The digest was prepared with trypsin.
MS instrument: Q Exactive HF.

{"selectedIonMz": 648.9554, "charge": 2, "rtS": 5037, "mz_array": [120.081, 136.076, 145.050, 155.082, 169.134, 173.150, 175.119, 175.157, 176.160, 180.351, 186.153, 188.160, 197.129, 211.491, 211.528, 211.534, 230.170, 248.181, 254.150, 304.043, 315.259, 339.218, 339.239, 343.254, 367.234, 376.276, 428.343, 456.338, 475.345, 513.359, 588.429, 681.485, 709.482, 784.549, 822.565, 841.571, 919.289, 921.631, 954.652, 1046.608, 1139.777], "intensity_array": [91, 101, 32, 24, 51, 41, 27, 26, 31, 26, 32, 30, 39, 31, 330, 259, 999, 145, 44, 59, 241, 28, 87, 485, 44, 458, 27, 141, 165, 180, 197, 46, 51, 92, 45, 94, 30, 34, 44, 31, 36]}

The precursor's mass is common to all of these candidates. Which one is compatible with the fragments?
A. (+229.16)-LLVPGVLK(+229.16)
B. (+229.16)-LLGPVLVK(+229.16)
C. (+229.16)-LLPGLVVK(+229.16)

B, peptide (+229.16)-LLGPVLVK(+229.16). Matching b and y ions: 8 for A, 12 for B and 8 for C.

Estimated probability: 99%
Peaks accounted for: 155.082 GP internal, 169.134 PV-28 internal, 197.129 PV internal, 230.170 tag ion, 254.150 GPV internal, 315.259 a1, 343.254 b1, 367.234 LGPV internal, 376.276 y1, 428.343 a2, 456.338 b2, 475.345 y2, 513.359 b3, 588.429 y3, 681.485 a5, 709.482 b5, 784.549 y5, 822.565 b6, 841.571 y6, 921.631 b7, 954.652 y7